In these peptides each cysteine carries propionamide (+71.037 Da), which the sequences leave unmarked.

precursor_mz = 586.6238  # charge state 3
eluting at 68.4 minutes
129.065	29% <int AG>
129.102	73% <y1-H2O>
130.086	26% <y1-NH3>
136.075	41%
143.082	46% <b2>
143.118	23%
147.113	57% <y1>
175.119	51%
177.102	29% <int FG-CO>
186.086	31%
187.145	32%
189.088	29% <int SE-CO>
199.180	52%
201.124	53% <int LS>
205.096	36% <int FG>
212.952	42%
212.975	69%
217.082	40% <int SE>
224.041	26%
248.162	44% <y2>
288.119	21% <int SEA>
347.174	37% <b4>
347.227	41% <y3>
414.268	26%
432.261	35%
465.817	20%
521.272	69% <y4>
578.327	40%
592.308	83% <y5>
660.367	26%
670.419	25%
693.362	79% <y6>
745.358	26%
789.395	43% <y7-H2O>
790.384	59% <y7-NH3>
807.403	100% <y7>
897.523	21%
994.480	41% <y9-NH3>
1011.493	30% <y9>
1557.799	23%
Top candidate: AAFGLSEAGFNTACVTK (confidence 99%)
PTMs: only the fixed ones
Calculated monoisotopic mass: 1756.8454 Da
Precursor error: +2.4 ppm
Intensity explained: 64%
Bond coverage: 10 of 16
Protein match: Succinate dehydrogenase [ubiquinone] flavoprotein subunit, mitochondrial (SDHA, P31039)
Position in protein: 77-93
Protein's organism: Bos taurus
Precursor neutral mass: 1756.850 Da
Residues the ladder does not order: F3-G4, L5-A8, G9-F10

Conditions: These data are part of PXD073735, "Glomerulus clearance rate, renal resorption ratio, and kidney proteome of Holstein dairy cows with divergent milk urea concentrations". Derived from Bos taurus. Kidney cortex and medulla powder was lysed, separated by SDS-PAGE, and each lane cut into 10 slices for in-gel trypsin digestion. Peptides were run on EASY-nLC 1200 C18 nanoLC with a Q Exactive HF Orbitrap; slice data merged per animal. Experimental condition: strain: German Holstein; material: kidney cortex and medulla; medium: total mixed ration, 15% crude protein. The enzyme used for digestion was trypsin. Acquisition was done on Q Exactive HF.